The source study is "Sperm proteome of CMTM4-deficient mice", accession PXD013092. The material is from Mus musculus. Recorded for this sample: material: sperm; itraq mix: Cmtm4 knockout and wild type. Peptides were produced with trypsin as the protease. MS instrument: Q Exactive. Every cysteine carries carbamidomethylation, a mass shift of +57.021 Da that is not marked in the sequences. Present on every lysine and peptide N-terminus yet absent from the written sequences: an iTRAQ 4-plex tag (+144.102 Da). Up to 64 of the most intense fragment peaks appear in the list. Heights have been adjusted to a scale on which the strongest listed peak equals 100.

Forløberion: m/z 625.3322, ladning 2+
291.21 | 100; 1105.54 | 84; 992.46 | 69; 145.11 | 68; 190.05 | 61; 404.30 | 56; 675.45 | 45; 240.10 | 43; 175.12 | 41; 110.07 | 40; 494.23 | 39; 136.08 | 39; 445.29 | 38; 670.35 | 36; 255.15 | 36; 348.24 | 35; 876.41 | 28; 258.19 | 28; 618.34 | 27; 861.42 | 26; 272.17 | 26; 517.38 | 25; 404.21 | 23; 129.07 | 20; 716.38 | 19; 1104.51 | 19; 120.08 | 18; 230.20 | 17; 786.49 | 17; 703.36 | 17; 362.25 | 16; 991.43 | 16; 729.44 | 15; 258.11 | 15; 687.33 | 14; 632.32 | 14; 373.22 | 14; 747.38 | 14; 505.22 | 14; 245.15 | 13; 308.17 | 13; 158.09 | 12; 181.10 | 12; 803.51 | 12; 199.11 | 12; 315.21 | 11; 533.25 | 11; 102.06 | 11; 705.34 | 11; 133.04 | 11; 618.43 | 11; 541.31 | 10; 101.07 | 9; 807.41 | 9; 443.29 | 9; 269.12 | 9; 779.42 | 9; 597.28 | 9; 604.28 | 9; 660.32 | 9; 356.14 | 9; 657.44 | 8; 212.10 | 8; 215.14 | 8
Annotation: Imm-Q = 101.07, Imm-E = 102.06, Imm-F = 120.08, intact tag = 145.11, y1-NH3 = 158.09, y1 = 175.12, a1 = 230.20, y2-NH3 = 255.15, b1 = 258.19, y2 = 272.17, y5 = 618.34, b4 = 632.32, b5 = 703.36, y6 = 747.38, y7 = 861.42, y8 = 992.46
Candidate: LMNEAFQPR
Confidence: 0.90
Chemical formula: C52[13C]3H88N15[15N]O15S | Theoretical neutral mass: 1248.6407 Da | Mass error: +7.3 ppm | Backbone bonds with an ion: 7 of 8 | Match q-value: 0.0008 | From protein: Archaemetzincin-2 (Amz2, Q400C8) | Measured neutral mass: 1248.650 Da | Order not shown by the fragments: F6-Q7